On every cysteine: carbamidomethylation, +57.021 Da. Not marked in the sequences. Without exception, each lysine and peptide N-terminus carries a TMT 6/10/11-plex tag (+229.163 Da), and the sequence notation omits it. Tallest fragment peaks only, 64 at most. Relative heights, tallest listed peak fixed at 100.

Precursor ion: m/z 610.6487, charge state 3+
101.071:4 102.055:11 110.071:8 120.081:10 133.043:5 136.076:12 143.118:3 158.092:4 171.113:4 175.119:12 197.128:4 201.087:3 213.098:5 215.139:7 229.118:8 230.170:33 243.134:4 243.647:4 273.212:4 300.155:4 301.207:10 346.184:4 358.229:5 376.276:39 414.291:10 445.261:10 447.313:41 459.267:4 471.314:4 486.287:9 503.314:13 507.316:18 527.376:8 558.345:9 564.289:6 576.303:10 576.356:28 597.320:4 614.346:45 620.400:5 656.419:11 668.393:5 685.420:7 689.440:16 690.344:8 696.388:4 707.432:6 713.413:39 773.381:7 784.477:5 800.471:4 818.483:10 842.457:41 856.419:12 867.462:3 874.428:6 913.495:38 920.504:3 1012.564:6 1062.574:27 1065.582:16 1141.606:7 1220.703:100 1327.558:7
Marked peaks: y1 376.276, y2 507.316, y3 620.400, y4 707.432, y5 867.462, b3 445.261, b4 576.303, b5 690.344, b6-H2O 773.381, b7-H2O 874.428, immonium C(cam) 133.043, cleaved tag 230.170
Peptide: SGAMNTTACSLMK 90%
Formula: C69[13C]8H134N18[15N]2O24S3; Mass error: -0.5 ppm; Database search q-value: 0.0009; Protein match: Fumarate hydratase, mitochondrial (FH, P07954); Position in protein: 325-337; Organism: Homo sapiens; Observed mass: 1828.924 Da; Termini: one end was not made by the enzyme; Residues whose order the peaks leave open: S1-A3, T6-A8

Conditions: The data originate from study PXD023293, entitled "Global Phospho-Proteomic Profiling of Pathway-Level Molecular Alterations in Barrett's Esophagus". The origin of the sample is Homo sapiens. Experimental condition: material: esophageal biopsy; multiplexed: Barrett's esophagus, paired adjacent normal and non-Barrett's control biopsies. The proteins underwent trypsin digestion. Recorded on Q Exactive HF-X. Fragment m/z values are singly charged equivalents where a charge could be assigned, and as recorded otherwise.